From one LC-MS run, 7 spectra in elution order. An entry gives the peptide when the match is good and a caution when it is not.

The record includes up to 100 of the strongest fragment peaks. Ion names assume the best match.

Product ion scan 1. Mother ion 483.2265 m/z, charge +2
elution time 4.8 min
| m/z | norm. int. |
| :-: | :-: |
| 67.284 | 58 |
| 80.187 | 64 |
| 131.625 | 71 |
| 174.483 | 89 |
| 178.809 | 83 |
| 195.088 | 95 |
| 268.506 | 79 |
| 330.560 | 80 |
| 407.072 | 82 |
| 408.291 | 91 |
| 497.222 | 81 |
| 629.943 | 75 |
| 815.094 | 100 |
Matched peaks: 195.088 = b2
Assignment: GHASTSSYR [0.60]

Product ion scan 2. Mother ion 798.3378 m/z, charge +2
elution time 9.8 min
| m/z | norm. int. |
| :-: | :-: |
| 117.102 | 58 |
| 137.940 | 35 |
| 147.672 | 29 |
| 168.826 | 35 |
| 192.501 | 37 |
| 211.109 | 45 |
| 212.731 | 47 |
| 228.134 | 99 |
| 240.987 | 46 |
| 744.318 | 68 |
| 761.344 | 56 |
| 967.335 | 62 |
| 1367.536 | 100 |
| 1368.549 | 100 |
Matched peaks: 1368.549 = y11, 228.134 = b2, 211.109 = b2-NH3
Assignment: QVC(+57.02)DQGWTMNNSR [0.55]

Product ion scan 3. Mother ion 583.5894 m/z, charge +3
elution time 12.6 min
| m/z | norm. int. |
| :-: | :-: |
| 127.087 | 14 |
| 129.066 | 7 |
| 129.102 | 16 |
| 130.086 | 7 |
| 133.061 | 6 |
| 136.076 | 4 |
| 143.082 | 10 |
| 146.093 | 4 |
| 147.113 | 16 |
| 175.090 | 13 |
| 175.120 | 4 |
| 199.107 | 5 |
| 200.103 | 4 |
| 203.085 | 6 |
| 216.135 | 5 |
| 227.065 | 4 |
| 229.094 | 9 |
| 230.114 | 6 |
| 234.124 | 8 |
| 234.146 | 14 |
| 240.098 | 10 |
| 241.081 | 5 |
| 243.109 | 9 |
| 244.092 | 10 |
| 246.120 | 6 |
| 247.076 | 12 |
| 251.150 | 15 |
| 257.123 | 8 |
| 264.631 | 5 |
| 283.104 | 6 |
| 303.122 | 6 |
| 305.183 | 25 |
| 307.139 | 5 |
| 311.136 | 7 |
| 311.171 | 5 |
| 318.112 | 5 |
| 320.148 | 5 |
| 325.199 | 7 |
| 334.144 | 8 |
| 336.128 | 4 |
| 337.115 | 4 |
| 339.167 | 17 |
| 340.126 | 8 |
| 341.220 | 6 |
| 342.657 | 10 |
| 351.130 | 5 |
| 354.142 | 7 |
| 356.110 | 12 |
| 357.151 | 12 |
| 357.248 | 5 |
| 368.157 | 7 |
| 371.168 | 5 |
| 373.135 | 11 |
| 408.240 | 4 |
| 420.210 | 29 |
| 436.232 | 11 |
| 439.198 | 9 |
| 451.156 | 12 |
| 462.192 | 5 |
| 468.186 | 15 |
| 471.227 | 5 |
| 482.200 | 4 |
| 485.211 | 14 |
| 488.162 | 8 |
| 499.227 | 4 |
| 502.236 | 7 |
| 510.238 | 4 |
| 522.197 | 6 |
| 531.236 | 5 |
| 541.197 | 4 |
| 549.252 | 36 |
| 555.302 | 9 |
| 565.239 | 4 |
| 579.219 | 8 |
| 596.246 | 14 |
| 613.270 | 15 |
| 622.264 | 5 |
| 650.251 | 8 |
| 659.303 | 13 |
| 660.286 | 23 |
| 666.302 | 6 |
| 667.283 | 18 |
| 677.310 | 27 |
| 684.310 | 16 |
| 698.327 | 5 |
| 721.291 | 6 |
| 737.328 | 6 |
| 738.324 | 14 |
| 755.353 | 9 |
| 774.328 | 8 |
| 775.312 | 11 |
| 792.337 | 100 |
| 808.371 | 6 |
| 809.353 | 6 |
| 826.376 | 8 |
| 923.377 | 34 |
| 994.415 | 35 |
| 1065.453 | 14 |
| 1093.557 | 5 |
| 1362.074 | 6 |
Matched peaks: 147.113 = y1, 234.146 = y2, 305.183 = y3, 420.210 = y4, 549.252 = y5, 677.310 = y6, 792.337 = y7, 923.377 = y8, 462.192 = y8^2, 994.415 = y9, 1065.453 = y10, 229.094 = b3, 357.151 = b4, 485.211 = b5, 613.270 = b6, 684.310 = b7, 755.353 = b8, 826.376 = b9, 129.102 = y1-H2O, 130.086 = y1-NH3, 216.135 = y2-H2O, 531.236 = y5-H2O, 659.303 = y6-H2O, 660.286 = y6-NH3, 774.328 = y7-H2O, 775.312 = y7-NH3, 340.126 = b4-NH3, 468.186 = b5-NH3, 596.246 = b6-NH3, 666.302 = b7-H2O, 667.283 = b7-NH3, 737.328 = b8-H2O, 738.324 = b8-NH3, 808.371 = b9-H2O, 809.353 = b9-NH3, 143.082 = internal AA, 175.090 = internal AM-CO, 200.103 = internal QA, 203.085 = internal AM, 243.109 = internal NQ, 244.092 = internal DQ, 247.076 = internal MD, 257.123 = internal QQ, 318.112 = internal AMD, 371.168 = internal NQQ, 373.135 = internal DQE, 488.162 = internal DQED, 499.227 = internal NQQQ
Assignment: GGNQQQAAAMDQEDASK [0.99]
PTMs: none
Elemental formula: C67H109N23O30S
Order not fixed by the main ion series: G1-N3

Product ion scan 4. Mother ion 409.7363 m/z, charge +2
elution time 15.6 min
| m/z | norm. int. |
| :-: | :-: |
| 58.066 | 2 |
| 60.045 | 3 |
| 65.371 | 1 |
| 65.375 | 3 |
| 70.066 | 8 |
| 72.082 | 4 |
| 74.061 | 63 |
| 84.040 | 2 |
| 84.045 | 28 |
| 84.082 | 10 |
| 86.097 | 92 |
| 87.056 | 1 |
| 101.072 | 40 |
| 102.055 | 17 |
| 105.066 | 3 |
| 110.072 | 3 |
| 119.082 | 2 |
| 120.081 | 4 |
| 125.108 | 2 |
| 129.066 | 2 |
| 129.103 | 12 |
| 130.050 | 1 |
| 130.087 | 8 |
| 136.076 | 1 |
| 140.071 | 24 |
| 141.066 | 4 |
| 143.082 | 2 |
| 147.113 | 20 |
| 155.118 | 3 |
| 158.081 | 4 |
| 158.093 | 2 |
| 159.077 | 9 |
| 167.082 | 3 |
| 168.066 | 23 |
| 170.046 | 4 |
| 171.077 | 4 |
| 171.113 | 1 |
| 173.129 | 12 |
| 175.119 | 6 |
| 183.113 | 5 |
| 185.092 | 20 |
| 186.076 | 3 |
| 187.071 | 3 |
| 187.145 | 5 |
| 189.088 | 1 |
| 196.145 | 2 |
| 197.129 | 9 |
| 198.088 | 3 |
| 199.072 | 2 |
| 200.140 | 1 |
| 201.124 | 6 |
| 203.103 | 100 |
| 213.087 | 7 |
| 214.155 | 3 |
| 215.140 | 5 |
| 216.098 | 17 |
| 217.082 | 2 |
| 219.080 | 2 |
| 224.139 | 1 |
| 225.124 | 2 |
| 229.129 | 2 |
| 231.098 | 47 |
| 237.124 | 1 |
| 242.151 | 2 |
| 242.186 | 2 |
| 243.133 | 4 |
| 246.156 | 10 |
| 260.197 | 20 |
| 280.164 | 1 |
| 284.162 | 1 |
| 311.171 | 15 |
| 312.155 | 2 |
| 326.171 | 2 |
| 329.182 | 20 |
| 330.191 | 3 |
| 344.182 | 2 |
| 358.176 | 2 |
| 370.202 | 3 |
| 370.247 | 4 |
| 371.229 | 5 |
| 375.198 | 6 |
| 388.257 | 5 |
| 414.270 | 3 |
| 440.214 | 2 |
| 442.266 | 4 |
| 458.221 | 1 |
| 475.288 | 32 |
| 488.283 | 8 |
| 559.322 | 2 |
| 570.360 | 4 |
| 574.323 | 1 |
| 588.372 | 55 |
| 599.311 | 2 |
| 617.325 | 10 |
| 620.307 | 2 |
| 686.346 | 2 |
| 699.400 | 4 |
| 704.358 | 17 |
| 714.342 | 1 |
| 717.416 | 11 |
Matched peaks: 147.113 = y1, 260.197 = y2, 388.257 = y3, 475.288 = y4, 588.372 = y5, 717.416 = y6, 231.098 = b2, 344.182 = b3, 129.103 = y1-H2O, 130.087 = y1-NH3, 242.186 = y2-H2O, 370.247 = y3-H2O, 371.229 = y3-NH3, 570.360 = y5-H2O, 699.400 = y6-H2O, 213.087 = b2-H2O, 326.171 = b3-H2O, 74.061 = a1, 203.103 = a2, 173.129 = internal LS-CO, 183.113 = internal LS-H2O, 198.088 = internal SQ-H2O, 201.124 = internal LS, 214.155 = internal QI-CO, 215.140 = internal EL-CO, 216.098 = internal SQ, 225.124 = internal EL-H2O, 242.151 = internal QI, 243.133 = internal EL, 311.171 = internal LSQ-H2O, 329.182 = internal LSQ, 442.266 = internal LSQI, 458.221 = internal ELSQ, 60.045 = imm(S), 84.045 = imm(E-H2O), 84.082 = imm(K-NH3), 86.097 = imm(L/I), 101.072 = imm(Q), 102.055 = imm(E)
Assignment: TELSQIK [0.99]
PTMs: none
Elemental formula: C35H63N9O13
Order not fixed by the main ion series: none

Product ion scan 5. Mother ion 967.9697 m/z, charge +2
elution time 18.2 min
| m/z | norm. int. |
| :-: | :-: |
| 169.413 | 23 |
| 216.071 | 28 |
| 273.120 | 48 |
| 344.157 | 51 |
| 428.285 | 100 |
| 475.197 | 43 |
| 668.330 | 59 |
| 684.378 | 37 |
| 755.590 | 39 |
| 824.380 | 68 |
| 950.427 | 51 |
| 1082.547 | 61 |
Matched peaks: 1082.547 = y9, 273.120 = b3, 344.157 = b4, 475.197 = b5, 950.427 = b9-NH3
Assignment: TGNAMIQHNHFASEHIK [0.90]
PTMs: none
Elemental formula: C83H127N27O25S
Order not fixed by the main ion series: T1-N3, I6-H8, N9-K17

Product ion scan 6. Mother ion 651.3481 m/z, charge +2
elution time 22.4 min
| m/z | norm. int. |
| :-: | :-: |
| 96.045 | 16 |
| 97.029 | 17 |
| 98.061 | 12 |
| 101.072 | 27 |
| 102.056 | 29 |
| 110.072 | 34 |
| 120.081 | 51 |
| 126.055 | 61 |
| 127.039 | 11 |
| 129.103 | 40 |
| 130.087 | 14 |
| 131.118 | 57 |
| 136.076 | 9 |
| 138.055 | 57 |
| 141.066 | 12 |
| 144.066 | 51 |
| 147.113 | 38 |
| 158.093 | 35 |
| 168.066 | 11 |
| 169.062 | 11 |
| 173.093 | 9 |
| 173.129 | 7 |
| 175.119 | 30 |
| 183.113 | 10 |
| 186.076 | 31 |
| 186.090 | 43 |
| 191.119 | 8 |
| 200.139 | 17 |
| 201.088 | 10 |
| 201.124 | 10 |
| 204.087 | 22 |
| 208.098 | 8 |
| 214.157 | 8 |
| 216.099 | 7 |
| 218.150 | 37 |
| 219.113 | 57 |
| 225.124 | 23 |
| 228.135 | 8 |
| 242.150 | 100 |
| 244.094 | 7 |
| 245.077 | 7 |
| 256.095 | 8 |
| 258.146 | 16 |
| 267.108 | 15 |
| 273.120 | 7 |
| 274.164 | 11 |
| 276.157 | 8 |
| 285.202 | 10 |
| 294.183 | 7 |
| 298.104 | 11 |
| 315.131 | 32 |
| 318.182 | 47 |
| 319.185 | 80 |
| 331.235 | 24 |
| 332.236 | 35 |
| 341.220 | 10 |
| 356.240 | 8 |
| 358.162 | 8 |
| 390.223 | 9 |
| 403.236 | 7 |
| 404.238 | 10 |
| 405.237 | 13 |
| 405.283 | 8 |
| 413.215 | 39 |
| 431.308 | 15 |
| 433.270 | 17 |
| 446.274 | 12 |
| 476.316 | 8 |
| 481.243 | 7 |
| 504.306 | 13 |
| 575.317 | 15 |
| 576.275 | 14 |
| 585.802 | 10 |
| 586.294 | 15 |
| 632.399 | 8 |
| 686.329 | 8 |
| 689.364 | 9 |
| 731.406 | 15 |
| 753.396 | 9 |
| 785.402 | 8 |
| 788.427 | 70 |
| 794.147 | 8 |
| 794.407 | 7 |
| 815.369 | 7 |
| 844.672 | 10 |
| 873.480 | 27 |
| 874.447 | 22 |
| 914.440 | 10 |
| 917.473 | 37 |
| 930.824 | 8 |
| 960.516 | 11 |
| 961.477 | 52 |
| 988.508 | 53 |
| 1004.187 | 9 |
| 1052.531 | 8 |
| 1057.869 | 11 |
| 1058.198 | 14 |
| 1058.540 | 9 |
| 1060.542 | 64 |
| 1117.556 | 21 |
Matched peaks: 147.113 = y1, 276.157 = y2, 413.215 = y3, 576.275 = y4, 689.364 = y5, 874.447 = y7, 961.477 = y8, 481.243 = y8^2, 1060.542 = y9, 242.150 = b2, 341.220 = b3, 129.103 = y1-H2O, 130.087 = y1-NH3, 258.146 = y2-H2O, 585.802 = y10-H2O^2, 586.294 = y10-NH3^2, 225.124 = b2-NH3, 214.157 = a2, 273.120 = internal SGQ, 101.072 = imm(Q), 102.056 = imm(E), 110.072 = imm(H), 136.076 = imm(Y)
Assignment: IQVSGQLYHEK [0.99]
PTMs: none
Elemental formula: C58H92N16O18
Order not fixed by the main ion series: I1-Q2, G5-Q6

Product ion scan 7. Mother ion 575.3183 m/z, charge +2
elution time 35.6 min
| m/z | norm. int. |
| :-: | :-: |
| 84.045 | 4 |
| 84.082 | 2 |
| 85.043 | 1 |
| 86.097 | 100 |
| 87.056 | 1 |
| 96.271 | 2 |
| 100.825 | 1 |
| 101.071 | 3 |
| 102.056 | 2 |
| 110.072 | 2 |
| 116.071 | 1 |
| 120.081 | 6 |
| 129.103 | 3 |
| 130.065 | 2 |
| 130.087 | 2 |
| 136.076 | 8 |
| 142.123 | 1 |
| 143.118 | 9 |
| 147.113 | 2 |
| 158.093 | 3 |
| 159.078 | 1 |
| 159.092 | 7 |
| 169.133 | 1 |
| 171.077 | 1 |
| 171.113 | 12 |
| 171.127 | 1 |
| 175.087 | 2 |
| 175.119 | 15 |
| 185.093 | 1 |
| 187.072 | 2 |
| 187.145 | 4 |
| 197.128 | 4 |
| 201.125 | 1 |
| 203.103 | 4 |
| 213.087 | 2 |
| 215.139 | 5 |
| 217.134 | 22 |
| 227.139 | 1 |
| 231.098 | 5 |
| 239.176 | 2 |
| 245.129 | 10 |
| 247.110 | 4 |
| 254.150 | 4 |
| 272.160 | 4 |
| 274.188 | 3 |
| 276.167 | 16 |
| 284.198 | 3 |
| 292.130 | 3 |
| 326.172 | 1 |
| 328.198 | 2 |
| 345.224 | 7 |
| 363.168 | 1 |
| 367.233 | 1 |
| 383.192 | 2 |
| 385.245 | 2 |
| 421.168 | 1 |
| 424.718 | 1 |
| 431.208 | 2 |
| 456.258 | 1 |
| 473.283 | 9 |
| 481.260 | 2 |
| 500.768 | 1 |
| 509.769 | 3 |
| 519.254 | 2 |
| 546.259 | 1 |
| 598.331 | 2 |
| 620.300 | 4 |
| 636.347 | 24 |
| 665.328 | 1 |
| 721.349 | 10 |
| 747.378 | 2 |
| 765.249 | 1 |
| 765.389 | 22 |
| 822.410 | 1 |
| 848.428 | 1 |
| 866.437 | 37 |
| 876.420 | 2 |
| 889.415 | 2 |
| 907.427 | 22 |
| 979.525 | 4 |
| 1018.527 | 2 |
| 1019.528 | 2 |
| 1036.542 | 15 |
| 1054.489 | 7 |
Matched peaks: 175.119 = y1, 274.188 = y2, 345.224 = y3, 473.283 = y4, 636.347 = y5, 765.389 = y6, 866.437 = y7, 979.525 = y8, 1036.542 = y9, 171.113 = b2, 284.198 = b3, 385.245 = b4, 158.093 = y1-NH3, 328.198 = y3-NH3, 456.258 = y4-NH3, 747.378 = y6-H2O, 848.428 = y7-H2O, 424.718 = y7-H2O^2, 481.260 = y8-H2O^2, 1018.527 = y9-H2O, 509.769 = y9-H2O^2, 367.233 = b4-H2O, 143.118 = a2, 187.145 = internal LT-CO, 197.128 = internal LT-H2O, 203.103 = internal TE-CO, 213.087 = internal TE-H2O, 215.139 = internal LT, 231.098 = internal TE, 254.150 = internal GLT-H2O, 272.160 = internal GLT, 292.130 = internal YQ, 363.168 = internal YQA, 84.045 = imm(E-H2O), 86.097 = imm(L/I), 101.071 = imm(Q), 102.056 = imm(E), 136.076 = imm(Y), 1019.528 = y9-H2O isotope
Assignment: LGLTEYQAVR [0.99]
PTMs: none
Elemental formula: C51H84N14O16
Order not fixed by the main ion series: none

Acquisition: The digesting enzyme was trypsin. Fragmentation method: HCD.